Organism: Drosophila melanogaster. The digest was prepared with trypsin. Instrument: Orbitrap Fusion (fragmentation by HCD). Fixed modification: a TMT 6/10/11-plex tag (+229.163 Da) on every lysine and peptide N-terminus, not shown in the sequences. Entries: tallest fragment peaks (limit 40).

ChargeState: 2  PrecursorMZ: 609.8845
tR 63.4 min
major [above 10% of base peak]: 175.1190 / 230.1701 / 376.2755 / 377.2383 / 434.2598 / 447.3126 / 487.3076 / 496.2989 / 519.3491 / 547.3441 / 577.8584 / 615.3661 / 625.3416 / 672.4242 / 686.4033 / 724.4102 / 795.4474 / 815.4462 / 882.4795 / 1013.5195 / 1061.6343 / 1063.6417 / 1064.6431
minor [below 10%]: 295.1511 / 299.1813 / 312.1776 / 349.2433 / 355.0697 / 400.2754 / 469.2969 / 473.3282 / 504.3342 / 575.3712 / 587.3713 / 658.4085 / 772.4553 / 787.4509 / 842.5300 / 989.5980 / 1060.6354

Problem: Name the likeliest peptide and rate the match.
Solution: LGFPGAAK 95%

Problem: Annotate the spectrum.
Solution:
ion	m/z
tag ion	230.17
y_1+	376.28
b_2+	400.28
y_2+	447.31
a_3+	519.35
b_3+	547.34
y_4+	575.37
y_5+	672.42
b_6+	772.46
Likely co-fragmented peptide: GLSQAEMSAVEAIHR, 3+, precursor 609.99. Ions: y_1+ 175.12, y_2+ 312.18, b_3+ 487.31, y_4+ 496.30, b_4+ 615.37, y_5+ 625.34, b_5+ 686.40, y_6+ 724.41, y_7+ 795.45, b_6+ 815.45, y_8+ 882.48, y_9+ 1013.52